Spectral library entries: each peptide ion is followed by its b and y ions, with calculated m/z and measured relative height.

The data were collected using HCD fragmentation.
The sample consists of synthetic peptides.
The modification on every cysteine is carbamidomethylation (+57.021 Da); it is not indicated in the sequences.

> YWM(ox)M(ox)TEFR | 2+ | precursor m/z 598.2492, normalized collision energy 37
'175.119': 441 "y1"
'322.187': 999 "y2"
'350.150': 529 "b2"
'423.678': 59 "y6^2+"
'451.230': 382 "y3"
'497.185': 176 "b3"
'516.718': 118 "y7^2+"
'552.278': 793 "y4"
'699.313': 793 "y5"
'846.348': 764 "y6"
'1032.428': 59 "y7"

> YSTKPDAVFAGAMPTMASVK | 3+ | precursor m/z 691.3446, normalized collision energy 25
'147.113': 20 "y1"
'251.103': 20 "b2"
'333.213': 10 "y3"
'367.199': 190 "y7^2+"
'382.185': 10 "b7^2+"
'431.719': 20 "b8^2+"
'432.720': 80 "y8^2+"
'480.245': 20 "b4"
'496.749': 20 "y10^2+"
'505.253': 140 "b9^2+"
'532.267': 20 "y11^2+"
'540.772': 80 "b10^2+"
'569.282': 280 "b11^2+"
'604.801': 130 "b12^2+"
'605.802': 20 "y12^2+"
'636.339': 40 "y6"
'690.854': 20 "y14^2+"
'692.325': 80 "b6"
'733.391': 999 "y7"
'763.362': 70 "b7"
'862.430': 380 "b8"
'864.432': 270 "y8"
'935.469': 130 "y9"
'992.490': 470 "y10"
'1009.499': 130 "b9"
'1063.527': 140 "y11"
'1080.536': 50 "b10"
'1137.557': 60 "b11"
'1208.595': 120 "b12"
'1210.596': 50 "y12"
'1339.635': 40 "b13"

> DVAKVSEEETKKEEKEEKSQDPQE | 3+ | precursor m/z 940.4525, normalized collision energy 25
'215.103': 60 "b2"
'276.119': 40 "y2"
'286.140': 50 "b3"
'373.172': 999 "y3"
'414.235': 70 "b4"
'488.199': 80 "y4"
'513.303': 150 "b5"
'609.286': 30 "y10^2+"
'672.854': 70 "b12^2+"
'703.289': 50 "y6"
'737.375': 60 "b13^2+"
'801.896': 110 "b14^2+"
'802.376': 130 "y13^2+"
'831.384': 50 "y7"
'858.420': 30 "b8"
'865.944': 90 "b15^2+"
'866.423': 70 "y14^2+"
'916.947': 60 "y15^2+"
'930.465': 80 "b16^2+"
'960.427': 50 "y8"
'994.987': 70 "b17^2+"
'1045.990': 70 "y17^2+"
'1059.034': 130 "b18^2+"
'1089.469': 40 "y9"
'1110.511': 40 "y18^2+"
'1154.027': 330 "y19^2+"
'1166.579': 110 "b20^2+"
'1203.561': 250 "y20^2+"
'1224.093': 959 "b21^2+"

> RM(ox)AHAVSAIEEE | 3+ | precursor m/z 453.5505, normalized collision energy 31
'148.060': 779 "y1"
'256.624': 118 "b4^2+"
'277.103': 73 "y2"
'292.142': 367 "b5^2+"
'341.676': 514 "b6^2+"
'385.192': 808 "b7^2+"
'420.711': 999 "b8^2+"
'477.253': 162 "b9^2+"
'512.240': 88 "b4"
'541.774': 147 "b10^2+"
'583.277': 103 "b5"
'682.345': 73 "b6"
'769.377': 15 "b7"
'840.414': 191 "b8"
'953.499': 29 "b9"

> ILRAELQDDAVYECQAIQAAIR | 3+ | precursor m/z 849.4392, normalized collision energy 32
'175.119': 380 "y1"
'227.175': 30 "b2"
'288.203': 270 "y2"
'348.724': 20 "b6^2+"
'359.240': 300 "y3"
'383.277': 70 "b3"
'412.753': 100 "b7^2+"
'430.277': 549 "y4"
'454.314': 30 "b4"
'470.267': 80 "b8^2+"
'515.777': 130 "y9^2+"
'527.780': 430 "b9^2+"
'558.336': 899 "y5"
'563.299': 320 "b10^2+"
'580.298': 10 "y10^2+"
'583.356': 220 "b5"
'612.833': 70 "b11^2+"
'661.830': 30 "y11^2+"
'671.420': 839 "y6"
'694.364': 30 "b12^2+"
'696.440': 170 "b6"
'742.457': 929 "y7"
'758.886': 20 "b13^2+"
'824.499': 170 "b7"
'870.516': 539 "y8"
'938.449': 80 "b16^2+"
'939.526': 170 "b8"
'1030.546': 809 "y9"
'1054.553': 529 "b9"
'1094.539': 30 "b19^2+"
'1125.590': 889 "b10"
'1159.589': 599 "y10"
'1160.571': 330 "y20^2+"
'1224.658': 999 "b11"
'1322.652': 629 "y11"
'1387.722': 200 "b12"
'1421.721': 50 "y12"
'1492.758': 10 "y13"
'1516.764': 190 "b13"
'1676.795': 20 "b14"

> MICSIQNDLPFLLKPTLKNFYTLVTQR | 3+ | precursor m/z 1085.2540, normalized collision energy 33
'175.119': 100 "y1"
'245.132': 589 "b2"
'303.178': 40 "y2"
'359.216': 70 "y6^2+"
'404.225': 100 "y3"
'405.162': 260 "b3"
'492.194': 140 "b4"
'503.294': 70 "y4"
'605.279': 30 "b5"
'616.378': 50 "y5"
'635.351': 20 "y10^2+"
'691.893': 20 "y11^2+"
'717.425': 100 "y6"
'790.943': 140 "y13^2+"
'854.991': 160 "y14^2+"
'880.489': 150 "y7"
'911.533': 70 "y15^2+"
'962.407': 40 "b8"
'968.075': 40 "y16^2+"
'1027.557': 130 "y8"
'1075.491': 30 "b9"
'1090.135': 340 "y18^2+"
'1141.600': 270 "y9"
'1146.678': 150 "y19^2+"
'1204.191': 60 "y20^2+"
'1261.213': 80 "y21^2+"
'1269.695': 130 "y10"
'1325.242': 100 "y22^2+"
'1381.784': 30 "y23^2+"
'1382.779': 70 "y11"
'1425.300': 50 "y24^2+"
'1483.827': 40 "y12"
'1505.315': 40 "y25^2+"
'1580.880': 999 "y13"
'1708.974': 170 "y14"
'1822.058': 50 "y15"
'1935.143': 30 "y16"

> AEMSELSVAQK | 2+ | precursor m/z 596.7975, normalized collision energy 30
'147.113': 440 "y1"
'201.087': 440 "b2"
'275.171': 140 "y2"
'332.127': 90 "b3"
'346.208': 350 "y3"
'445.277': 160 "y4"
'496.758': 60 "y9^2+"
'532.309': 599 "y5"
'561.279': 80 "y10^2+"
'645.393': 769 "y6"
'774.436': 470 "y7"
'861.468': 999 "y8"
'992.508': 400 "y9"

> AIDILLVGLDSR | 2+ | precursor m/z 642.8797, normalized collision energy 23
'175.119': 50 "y1"
'185.128': 150 "b2"
'262.151': 120 "y2"
'300.155': 400 "b3"
'377.178': 100 "y3"
'413.239': 460 "b4"
'490.262': 170 "y4"
'493.306': 10 "y9^2+"
'526.324': 440 "b5"
'547.283': 999 "y5"
'607.361': 20 "y11^2+"
'639.408': 340 "b6"
'646.352': 679 "y6"
'738.476': 230 "b7"
'759.436': 639 "y7"
'795.497': 70 "b8"
'872.520': 410 "y8"
'908.582': 20 "b9"
'985.604': 80 "y9"
'1100.631': 230 "y10"

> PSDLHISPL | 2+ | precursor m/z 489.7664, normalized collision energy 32
'132.102': 140 "y1"
'185.092': 130 "b2"
'229.155': 999 "y2"
'275.635': 30 "b5^2+"
'300.119': 60 "b3"
'316.187': 100 "y3"
'332.177': 100 "b6^2+"
'375.693': 50 "b7^2+"
'413.203': 20 "b4"
'424.219': 50 "b8^2+"
'550.262': 210 "b5"
'663.346': 220 "b6"
'679.414': 30 "y6"
'750.378': 170 "b7"
'794.441': 40 "y7"